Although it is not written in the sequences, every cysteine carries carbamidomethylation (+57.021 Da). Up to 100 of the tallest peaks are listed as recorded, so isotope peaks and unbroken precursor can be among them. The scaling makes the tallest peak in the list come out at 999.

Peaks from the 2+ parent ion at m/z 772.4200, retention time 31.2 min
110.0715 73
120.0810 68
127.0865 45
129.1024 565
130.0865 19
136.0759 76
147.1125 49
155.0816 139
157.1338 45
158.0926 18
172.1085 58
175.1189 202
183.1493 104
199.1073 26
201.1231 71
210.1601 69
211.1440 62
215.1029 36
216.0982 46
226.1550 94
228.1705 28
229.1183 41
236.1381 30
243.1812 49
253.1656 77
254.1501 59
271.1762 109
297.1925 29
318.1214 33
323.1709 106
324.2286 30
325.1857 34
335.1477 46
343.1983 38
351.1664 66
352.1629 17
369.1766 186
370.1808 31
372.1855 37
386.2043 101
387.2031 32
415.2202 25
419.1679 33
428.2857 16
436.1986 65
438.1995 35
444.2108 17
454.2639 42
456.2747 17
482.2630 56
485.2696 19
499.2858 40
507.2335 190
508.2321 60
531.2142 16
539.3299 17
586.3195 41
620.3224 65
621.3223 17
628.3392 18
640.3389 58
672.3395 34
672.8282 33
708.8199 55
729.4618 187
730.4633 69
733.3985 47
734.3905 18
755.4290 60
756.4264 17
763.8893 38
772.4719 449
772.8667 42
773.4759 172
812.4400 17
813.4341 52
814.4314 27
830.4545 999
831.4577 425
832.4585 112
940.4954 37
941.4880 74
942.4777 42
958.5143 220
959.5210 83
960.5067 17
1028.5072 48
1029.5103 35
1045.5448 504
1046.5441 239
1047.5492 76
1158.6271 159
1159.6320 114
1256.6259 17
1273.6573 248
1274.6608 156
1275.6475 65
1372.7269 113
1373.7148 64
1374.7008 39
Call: [Carbamyl]-KVDLSQPLIATCR 99%
Elemental formula: C65H114N20O21S | Precursor mass error: +4.3 ppm | Bonds covered: 12 of 12 | Source protein: Thiosulfate sulfurtransferase (TST, Q16762) | Protein positions: 237-249 | Neutral mass: 1542.825 Da
Fragment matches:
158.0926 y1-NH3
172.1085 b1
175.1189 y1
183.1493 internal PL-CO
201.1231 internal LS
211.1440 internal PL
215.1029 internal VD
216.0982 internal SQ
229.1183 internal DL
243.1812 a2
253.1656 b2-H2O
254.1501 b2-NH3
271.1762 b2
318.1214 y2-NH3
324.2286 internal PLI
335.1477 y2
369.1766 b3-NH3
370.1808 b3-NH3 13C
386.2043 b3
415.2202 internal VDLS
419.1679 y3-NH3
436.1986 y3
444.2108 internal DLSQ
482.2630 b4-NH3
499.2858 b4
507.2335 y4
508.2321 y4 13C
586.3195 b5
620.3224 y5
621.3223 y5 13C
733.3985 y6
812.4400 y7-H2O
813.4341 y7-NH3
814.4314 y7-NH3 13C
830.4545 y7
831.4577 y7 13C
832.4585 y7 13C2
940.4954 y8-H2O
941.4880 y8-NH3
958.5143 y8
959.5210 y8 13C
1045.5448 y9
1046.5441 y9 13C
1047.5492 y9 13C2
1158.6271 y10
1159.6320 y10 13C
1256.6259 y11-NH3
1273.6573 y11
1274.6608 y11 13C
1372.7269 y12

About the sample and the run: organism=Homo sapiens. Digestion of the proteins employed trypsin. Which fragmentation method? HCD.